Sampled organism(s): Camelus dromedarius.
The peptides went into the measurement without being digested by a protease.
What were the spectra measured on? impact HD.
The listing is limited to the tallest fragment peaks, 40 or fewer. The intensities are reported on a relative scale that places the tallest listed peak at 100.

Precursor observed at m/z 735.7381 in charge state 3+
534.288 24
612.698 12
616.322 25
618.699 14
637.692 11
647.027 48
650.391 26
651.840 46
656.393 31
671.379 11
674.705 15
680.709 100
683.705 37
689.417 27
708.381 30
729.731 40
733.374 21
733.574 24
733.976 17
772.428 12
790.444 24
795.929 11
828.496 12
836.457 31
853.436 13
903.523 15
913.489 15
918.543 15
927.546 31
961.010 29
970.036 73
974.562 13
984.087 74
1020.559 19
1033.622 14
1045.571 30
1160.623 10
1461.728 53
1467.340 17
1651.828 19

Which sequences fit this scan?
GVKVERQTFGEAIKQPGITF - almost certain, 99%

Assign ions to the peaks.
y(5)	534.288
y(7)	790.444
y(8)	903.523
y(9)	974.562
y(11)	1160.623
y(17)²⁺	961.010
y(18)³⁺	683.705
b(9)	1045.571
b(11)²⁺	616.322
b(12)²⁺	651.840
b(13)²⁺	708.381
b(14)²⁺	772.428
b(15)²⁺	836.457
b(17)²⁺	913.489
b(18)²⁺	970.036
b(19)²⁺	1020.559
parent-H2O³⁺	729.731